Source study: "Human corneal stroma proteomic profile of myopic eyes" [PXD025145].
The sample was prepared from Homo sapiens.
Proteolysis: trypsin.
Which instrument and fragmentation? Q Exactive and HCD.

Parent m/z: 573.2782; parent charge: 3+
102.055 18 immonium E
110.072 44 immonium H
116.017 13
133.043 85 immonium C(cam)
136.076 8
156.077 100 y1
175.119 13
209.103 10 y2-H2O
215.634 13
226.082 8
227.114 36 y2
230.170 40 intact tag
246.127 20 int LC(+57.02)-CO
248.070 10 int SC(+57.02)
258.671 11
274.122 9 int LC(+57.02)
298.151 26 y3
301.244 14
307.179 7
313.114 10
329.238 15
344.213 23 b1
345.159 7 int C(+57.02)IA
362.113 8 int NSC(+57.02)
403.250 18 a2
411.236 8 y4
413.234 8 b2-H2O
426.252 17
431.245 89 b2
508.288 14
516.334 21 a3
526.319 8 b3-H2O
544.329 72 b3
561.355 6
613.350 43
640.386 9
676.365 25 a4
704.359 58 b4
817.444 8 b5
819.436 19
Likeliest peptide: (+229.16)-NSLC(+57.02)IENSC(+57.02)IAAH
Confidence in the match: 99%
Next best: none in contention
PTMs: a TMT 6/10/11-plex tag on the N-terminus, carbamidomethylation on C4 and carbamidomethylation on C9 | Elemental formula: C67[13C]4H117N20[15N]O24S2 | Mass error: +0.1 ppm | Share of listed intensity explained: 77% | Peptide ends: one end was not made by the enzyme